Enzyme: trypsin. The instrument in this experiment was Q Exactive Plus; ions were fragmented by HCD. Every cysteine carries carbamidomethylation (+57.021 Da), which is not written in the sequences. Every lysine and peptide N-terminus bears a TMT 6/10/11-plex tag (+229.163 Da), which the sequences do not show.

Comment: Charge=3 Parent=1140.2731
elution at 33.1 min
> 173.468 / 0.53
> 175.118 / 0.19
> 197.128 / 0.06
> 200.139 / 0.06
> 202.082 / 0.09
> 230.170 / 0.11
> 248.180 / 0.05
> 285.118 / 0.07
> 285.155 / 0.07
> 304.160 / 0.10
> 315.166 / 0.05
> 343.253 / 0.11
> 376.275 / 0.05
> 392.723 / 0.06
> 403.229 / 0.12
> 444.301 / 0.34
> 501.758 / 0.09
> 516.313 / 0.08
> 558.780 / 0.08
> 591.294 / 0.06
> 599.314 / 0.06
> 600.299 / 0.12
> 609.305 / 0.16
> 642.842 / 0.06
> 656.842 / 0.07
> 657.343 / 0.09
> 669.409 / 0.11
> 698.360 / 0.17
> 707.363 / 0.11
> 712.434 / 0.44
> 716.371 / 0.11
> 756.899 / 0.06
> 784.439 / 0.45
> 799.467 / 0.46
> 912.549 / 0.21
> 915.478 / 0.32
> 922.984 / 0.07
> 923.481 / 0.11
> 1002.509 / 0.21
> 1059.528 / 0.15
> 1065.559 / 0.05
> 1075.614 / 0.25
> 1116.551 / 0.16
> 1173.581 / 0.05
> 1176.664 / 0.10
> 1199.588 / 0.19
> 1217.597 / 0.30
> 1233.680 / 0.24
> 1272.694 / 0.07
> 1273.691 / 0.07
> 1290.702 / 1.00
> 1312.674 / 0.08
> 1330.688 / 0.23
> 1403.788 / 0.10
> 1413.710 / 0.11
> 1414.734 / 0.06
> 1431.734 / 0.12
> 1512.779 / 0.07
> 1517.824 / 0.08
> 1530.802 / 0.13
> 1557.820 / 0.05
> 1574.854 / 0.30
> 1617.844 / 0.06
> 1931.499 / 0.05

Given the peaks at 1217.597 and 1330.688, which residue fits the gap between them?
Measured gap 113.091 versus residue mass 113.084: a match to leucine or isoleucine (L/I).

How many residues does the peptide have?
Number of residues: 31.

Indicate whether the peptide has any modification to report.
No.

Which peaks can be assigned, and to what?
175.118 [y1], 197.128 [internal-PV], 202.082 [internal-SN], 230.170 [intact tag], 285.155 [internal-NIG], 304.160 [y2], 315.166 [internal-SNI], 343.253 [b1], 403.229 [y3], 444.301 [b2], 516.313 [y4], 669.409 [b4], 712.434 [y6], 784.439 [b5], 799.467 [y7], 912.549 [y8], 915.478 [b6], 1002.509 [b7], 1059.528 [b8], 1075.614 [y9], 1116.551 [b9], 1176.664 [y10], 1199.588 [b10-H2O], 1217.597 [b10], 1233.680 [y11], 1272.694 [y12-H2O], 1273.691 [y12-H2O M+1], 1290.702 [y12], 1312.674 [b11-H2O], 1330.688 [b11], 1403.788 [y13], 1413.710 [b12-H2O], 1431.734 [b12], 1512.779 [b13-H2O], 1517.824 [y14], 1530.802 [b13], 1557.820 [y15-NH3], 1574.854 [y15], 1617.844 [b14]

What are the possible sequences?
1) LTPQDMSGGTITVSNIGNIGGTYLSPVIVER [very high, 99%]

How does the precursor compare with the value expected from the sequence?
That is an error of -1.2 ppm, since the calculated m/z is 1140.2745.

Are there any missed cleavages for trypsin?
Missed sites: 0.

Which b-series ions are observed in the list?
b1, b2, b4, b5, b6, b7, b8, b9, b10, b11, b12, b13 and b14.